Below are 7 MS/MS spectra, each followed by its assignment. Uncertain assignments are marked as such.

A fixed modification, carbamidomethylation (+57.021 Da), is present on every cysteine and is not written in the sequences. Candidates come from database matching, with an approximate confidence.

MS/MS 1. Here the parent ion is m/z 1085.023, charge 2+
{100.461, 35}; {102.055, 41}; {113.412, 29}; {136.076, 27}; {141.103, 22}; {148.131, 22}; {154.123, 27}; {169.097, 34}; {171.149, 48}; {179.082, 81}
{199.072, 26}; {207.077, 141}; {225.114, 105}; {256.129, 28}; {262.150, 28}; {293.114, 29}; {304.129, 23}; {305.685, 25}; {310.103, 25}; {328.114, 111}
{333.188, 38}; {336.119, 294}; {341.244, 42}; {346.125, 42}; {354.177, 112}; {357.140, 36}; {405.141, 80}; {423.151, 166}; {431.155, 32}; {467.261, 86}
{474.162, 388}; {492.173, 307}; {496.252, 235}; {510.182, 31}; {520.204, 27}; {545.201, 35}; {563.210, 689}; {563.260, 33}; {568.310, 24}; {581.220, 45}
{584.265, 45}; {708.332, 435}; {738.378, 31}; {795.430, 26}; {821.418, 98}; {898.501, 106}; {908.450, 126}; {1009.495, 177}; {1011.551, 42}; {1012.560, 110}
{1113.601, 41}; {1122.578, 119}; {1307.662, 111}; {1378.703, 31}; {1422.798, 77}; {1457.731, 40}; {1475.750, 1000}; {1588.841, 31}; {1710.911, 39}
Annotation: 262.150: y2 +SR, 333.188: y3 +A, 496.252: y4 +Y, 708.332: y6 +PD, 821.418: y7 +L, 908.450: y8 +S, 1009.495: y9 +T, 1122.578: y10 +L, 1307.662: y12 +GQ, 1378.703: y13 +A, 1475.750: y14 +P, 738.378: y14^2, 1588.841: y15 +L, 207.077: b1 +[Carbamyl]-Y, 336.119: b2 +E, 423.151: b3 +S, 510.182: b4 +S, 581.220: b5 +A, 1457.731: y14-H2O, 405.141: b3-H2O, 492.173: b4-H2O, 563.210: b5-H2O, 179.082: a1, 141.103: int(PA-CO), 169.097: int(PA), 354.177: int(PAGQ), 467.261: int(PAGQL), 568.310: int(PAGQLT), 102.055: imm. E, 136.076: imm. Y
Suggested sequence: [Carbamyl]-YESSALPAGQLTSLPDYASR - 90%
Chemical formula: C94H145N25O34

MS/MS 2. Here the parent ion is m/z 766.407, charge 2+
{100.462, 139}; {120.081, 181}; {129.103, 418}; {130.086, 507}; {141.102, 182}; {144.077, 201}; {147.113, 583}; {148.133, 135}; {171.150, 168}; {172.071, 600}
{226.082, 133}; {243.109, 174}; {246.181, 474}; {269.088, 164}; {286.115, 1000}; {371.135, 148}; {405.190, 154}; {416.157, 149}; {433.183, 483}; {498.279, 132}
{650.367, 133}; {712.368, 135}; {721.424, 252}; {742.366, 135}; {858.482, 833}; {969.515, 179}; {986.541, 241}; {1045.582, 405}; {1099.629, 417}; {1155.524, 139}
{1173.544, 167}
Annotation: 147.113: y1 +K, 246.181: y2 +V, 721.424: y6, 858.482: y7 +H, 986.541: y8 +Q, 1099.629: y9 +I, 172.071: b1 +[Carbamyl]-Q, 286.115: b2 +N, 433.183: b3 +F, 1173.544: b9, 129.103: y1-H2O, 130.086: y1-NH3, 969.515: y8-NH3, 269.088: b2-NH3, 416.157: b3-NH3, 1155.524: b9-H2O, 144.077: a1, 405.190: a3, 120.081: imm. F
Suggested sequence: [Carbamyl]-QNFIQHFSQIVK - 85% / something unlisted - 15%
Chemical formula: C70H106N20O19

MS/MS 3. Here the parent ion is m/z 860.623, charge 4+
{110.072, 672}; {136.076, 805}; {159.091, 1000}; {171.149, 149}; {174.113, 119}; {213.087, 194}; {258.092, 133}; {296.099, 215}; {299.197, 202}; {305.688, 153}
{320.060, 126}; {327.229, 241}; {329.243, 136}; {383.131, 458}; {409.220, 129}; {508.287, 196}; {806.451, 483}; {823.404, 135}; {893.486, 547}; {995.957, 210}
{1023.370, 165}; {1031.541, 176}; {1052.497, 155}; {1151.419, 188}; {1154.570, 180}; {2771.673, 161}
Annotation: 409.220: y3 +FSR, 508.287: y4 +V, 806.451: y7 +ANL, 893.486: y8 +S, 296.099: b2 +[Carbamyl]-DH, 383.131: b3 +S, 1023.370: b8, 1151.419: b9 +Q, 258.092: int(PC), 110.072: imm. H, 136.076: imm. Y, 159.091: imm. W
Suggested sequence: [Carbamyl]-DHSPCYGYQWLSEEHQDAYHSANLVFSR - 35% / something unlisted - 65%

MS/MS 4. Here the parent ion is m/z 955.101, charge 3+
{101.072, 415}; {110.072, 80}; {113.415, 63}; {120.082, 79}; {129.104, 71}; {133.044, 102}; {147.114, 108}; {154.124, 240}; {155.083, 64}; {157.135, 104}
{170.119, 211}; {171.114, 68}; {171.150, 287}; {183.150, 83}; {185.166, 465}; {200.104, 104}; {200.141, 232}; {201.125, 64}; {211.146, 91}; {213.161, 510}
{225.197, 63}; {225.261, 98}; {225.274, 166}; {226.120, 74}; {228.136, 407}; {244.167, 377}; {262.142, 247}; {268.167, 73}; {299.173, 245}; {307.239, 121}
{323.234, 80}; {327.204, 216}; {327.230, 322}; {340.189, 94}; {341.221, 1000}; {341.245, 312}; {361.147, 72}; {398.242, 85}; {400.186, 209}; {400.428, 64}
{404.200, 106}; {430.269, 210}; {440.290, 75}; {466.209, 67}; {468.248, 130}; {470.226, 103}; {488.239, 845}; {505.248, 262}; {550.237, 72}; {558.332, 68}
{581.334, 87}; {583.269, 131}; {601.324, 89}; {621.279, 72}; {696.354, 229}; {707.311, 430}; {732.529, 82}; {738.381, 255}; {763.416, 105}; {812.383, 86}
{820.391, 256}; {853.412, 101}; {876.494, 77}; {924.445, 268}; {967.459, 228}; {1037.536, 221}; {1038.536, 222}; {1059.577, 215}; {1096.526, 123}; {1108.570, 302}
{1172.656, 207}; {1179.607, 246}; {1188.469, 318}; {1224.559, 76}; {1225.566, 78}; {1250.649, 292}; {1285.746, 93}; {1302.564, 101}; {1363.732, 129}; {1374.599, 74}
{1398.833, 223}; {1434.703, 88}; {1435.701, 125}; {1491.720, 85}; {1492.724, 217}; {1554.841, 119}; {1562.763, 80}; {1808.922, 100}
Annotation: 147.114: y1 +K, 244.167: y2 +P, 404.200: y3 +C, 505.248: y4 +T, 707.311: y6 +SD, 820.391: y7 +I, 967.459: y8 +F, 1224.559: y10 +EQ, 1434.703: y12 +PL, 1491.720: y13 +G, 1562.763: y14 +A, 228.136: b2 +[Carbamyl]-AI, 583.269: b5 +HM[Oxidation]A, 696.354: b6 +L, 1188.469: b10, 129.104: y1-H2O, 200.141: a2, 226.120: int(AGP), 268.167: int(GPL), 299.173: int(GIAG), 340.189: int(PLE), 468.248: int(PLEQ), 101.072: imm. Q, 110.072: imm. H, 120.082: imm. F, 133.044: imm. C(cam), 1225.566: y10+i, 1435.701: y12+i
Suggested sequence: [Carbamyl]-AIHM[Oxidation]ALDCCGIAGPLEQFISDTCPK - 85% / something unlisted - 15%
Chemical formula: C120H191N33O40S4

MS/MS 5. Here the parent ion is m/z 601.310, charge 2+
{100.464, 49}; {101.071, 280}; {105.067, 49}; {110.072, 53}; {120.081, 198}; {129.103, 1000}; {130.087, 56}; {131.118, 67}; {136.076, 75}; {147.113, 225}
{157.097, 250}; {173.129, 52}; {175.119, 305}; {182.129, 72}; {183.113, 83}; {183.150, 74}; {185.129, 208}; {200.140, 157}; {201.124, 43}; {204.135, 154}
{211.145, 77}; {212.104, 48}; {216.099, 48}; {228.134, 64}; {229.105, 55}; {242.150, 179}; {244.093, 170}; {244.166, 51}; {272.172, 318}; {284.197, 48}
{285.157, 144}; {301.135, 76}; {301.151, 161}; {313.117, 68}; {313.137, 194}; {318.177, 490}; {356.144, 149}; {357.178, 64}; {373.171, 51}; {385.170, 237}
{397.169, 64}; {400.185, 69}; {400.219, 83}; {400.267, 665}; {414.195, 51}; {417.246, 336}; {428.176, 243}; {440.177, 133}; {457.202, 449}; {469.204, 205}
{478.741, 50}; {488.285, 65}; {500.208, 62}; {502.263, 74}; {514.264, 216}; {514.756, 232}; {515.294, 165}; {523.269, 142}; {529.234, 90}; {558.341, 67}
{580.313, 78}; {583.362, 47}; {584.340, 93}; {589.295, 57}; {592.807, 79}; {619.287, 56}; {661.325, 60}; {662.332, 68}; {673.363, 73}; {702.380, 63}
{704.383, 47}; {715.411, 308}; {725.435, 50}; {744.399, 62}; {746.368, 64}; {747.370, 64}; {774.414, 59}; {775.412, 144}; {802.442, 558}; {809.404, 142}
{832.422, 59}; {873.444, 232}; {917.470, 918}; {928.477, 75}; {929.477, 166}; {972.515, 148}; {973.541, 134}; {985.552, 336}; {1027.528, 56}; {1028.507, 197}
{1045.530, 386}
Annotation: 175.119: y1 +R, 272.172: y2 +P, 400.267: y3 +K, 515.294: y4 +D, 715.411: y6 +LS, 802.442: y7 +S, 917.470: y8 +D, 1045.530: y9 +Q, 523.269: y9^2, 157.097: b1 +[Carbamyl]-I, 285.157: b2 +Q, 400.185: b3 +D, 1027.528: y9-H2O, 1028.507: y9-NH3, 514.756: y9-NH3^2, 469.204: b4-H2O, 129.103: a1, 173.129: int(SL-CO), 183.113: int(SL-H2O), 201.124: int(SL), 216.099: int(QD-CO), 244.093: int(QD), 101.071: imm. Q
Suggested sequence: [Carbamyl]-IQDSLSDKPR - 90%
Chemical formula: C49H84N16O19

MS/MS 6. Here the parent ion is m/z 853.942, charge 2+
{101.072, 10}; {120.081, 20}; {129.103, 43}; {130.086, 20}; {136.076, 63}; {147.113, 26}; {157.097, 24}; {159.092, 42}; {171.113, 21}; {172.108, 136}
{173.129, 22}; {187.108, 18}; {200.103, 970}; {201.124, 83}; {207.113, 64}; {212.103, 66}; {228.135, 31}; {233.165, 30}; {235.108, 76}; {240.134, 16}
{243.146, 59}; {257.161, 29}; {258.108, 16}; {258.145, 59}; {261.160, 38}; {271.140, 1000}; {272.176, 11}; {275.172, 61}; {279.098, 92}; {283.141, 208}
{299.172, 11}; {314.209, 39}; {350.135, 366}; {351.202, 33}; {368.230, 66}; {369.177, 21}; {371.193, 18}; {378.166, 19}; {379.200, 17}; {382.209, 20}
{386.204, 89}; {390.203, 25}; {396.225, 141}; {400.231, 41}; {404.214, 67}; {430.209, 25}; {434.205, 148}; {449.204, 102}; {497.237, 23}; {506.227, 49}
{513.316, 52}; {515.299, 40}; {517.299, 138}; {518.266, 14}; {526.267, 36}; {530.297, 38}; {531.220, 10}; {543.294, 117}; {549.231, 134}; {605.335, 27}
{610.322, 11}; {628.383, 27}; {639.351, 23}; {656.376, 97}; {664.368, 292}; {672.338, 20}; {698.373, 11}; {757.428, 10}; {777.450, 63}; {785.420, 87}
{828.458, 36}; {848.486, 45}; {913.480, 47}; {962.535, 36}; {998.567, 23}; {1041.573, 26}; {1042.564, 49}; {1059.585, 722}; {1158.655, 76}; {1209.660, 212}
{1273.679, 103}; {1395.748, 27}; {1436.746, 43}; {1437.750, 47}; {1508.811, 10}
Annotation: 147.113: y1 +K, 275.172: y2 +Q, 404.214: y3 +E, 517.299: y4 +L, 664.368: y5 +F, 777.450: y6 +I, 848.486: y7 +A, 962.535: y8 +N, 1059.585: y9 +P, 530.297: y9^2, 1158.655: y10 +V, 1273.679: y11 +D, 1436.746: y12 +Y, 200.103: b2 +[Carbamyl]-GV, 271.140: b3 +A, 434.205: b4 +Y, 549.231: b5 +D, 129.103: y1-H2O, 130.086: y1-NH3, 257.161: y2-H2O, 258.145: y2-NH3, 386.204: y3-H2O, 1041.573: y9-H2O, 1042.564: y9-NH3, 531.220: b5-H2O, 172.108: a2, 243.146: a3, 171.113: int(VA), 207.113: int(AY-CO), 212.103: int(PN), 233.165: int(IF-CO), 235.108: int(AY), 258.108: int(EQ), 261.160: int(IF), 279.098: int(YD), 283.141: int(PNA), 299.172: int(NAI), 350.135: int(AYD), 371.193: int(LEQ), 378.166: int(YDV), 382.209: int(VPNA), 390.203: int(FLE), 396.225: int(PNAI), 449.204: int(VAYD), 518.266: int(FLEQ), 543.294: int(PNAIF), 656.376: int(PNAIFL), 101.072: imm. Q, 120.081: imm. F, 136.076: imm. Y, 1437.750: y12+i
Suggested sequence: [Carbamyl]-GVAYDVPNAIFLEQK - 90%
Chemical formula: C78H119N19O24

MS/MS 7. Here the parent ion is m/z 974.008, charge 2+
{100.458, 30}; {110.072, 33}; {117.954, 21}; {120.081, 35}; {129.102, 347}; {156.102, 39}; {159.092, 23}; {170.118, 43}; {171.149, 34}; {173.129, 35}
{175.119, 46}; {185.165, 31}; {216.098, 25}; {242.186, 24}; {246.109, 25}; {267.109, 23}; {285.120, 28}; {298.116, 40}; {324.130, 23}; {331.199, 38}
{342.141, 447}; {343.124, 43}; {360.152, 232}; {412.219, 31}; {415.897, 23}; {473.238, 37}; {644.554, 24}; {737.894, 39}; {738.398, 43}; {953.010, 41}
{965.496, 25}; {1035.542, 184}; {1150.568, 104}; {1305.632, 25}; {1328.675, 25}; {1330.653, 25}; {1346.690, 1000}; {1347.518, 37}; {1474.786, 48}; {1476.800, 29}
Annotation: 175.119: y1 +R, 1035.542: y9, 1150.568: y10 +D, 1346.690: y12 +PV, 1474.786: y13 +K, 737.894: y13^2, 216.098: b2 +[Carbamyl]-AT, 360.152: b4 +SG, 473.238: b5 +L, 1328.675: y12-H2O, 285.120: b3-H2O, 342.141: b4-H2O, 965.496: precursor-NH3^2, 242.186: int(LK), 246.109: int(TSG), 120.081: imm. F, 738.398: y13^2+i
Suggested sequence: [Carbamyl]-ATSGLKPVDNGCVAFVLR - 40% / something unlisted - 60%

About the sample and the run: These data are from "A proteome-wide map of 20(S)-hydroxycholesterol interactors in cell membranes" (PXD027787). Taxonomy: Mus musculus. Experimental condition: strain: NIH3T3; material: cell lysate; extract: biotinylated 20(S)-hydroxycholesterol probe pulldown. Proteins were cut into peptides with trypsin. The technique used to fragment the peptides was HCD.